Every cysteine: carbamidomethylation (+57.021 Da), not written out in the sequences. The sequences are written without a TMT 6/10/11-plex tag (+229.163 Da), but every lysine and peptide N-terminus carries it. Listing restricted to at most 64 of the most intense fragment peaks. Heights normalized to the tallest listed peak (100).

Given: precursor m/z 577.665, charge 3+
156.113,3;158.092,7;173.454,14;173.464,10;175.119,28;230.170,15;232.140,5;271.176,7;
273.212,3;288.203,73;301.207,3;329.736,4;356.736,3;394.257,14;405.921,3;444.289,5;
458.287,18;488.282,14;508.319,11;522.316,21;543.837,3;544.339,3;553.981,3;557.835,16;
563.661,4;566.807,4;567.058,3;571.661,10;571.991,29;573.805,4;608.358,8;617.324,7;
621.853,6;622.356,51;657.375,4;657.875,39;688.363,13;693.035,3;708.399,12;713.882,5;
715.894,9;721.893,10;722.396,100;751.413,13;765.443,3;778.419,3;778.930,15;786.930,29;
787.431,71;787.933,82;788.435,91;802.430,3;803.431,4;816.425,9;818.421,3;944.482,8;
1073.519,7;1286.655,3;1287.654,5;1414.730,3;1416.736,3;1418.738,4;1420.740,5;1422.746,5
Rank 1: AKEQQAEAELR [99%]
Mods: only the fixed ones
Elemental formula: C68[13C]8H129N19[15N]2O24
Theoretical neutral mass: 1729.9728 Da
Share of listed intensity explained: 52%
Cleavages seen: 10 of 10
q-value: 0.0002
Taxon: Homo sapiens
Measured neutral mass: 1729.973 Da
Fragment annotation:
722.40 b(9)++
288.20 y(2)
622.36 b(7)++
657.88 b(8)++
571.99 prec-NH3+++
175.12 y(1)
522.32 b(5)++
458.29 b(4)++
557.84 b(6)++
230.17 whole tag
488.28 y(4)
394.26 b(3)++
688.36 y(6)
571.66 prec-H2O+++
715.89 y(10)++
816.43 y(7)
944.48 y(8)
617.32 y(5)
158.09 y(1)-NH3
1073.52 y(9)
271.18 y(2)-NH3
713.88 b(9)-NH3++
329.74 b(2)++
301.21 b(1)
273.21 a(1)

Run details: Material from Homo sapiens was analysed. Conditions of this sample: material: sperm from semen; clinical group: normal. Cleaved with trypsin. MS instrument: Orbitrap Fusion | fragmentation: HCD.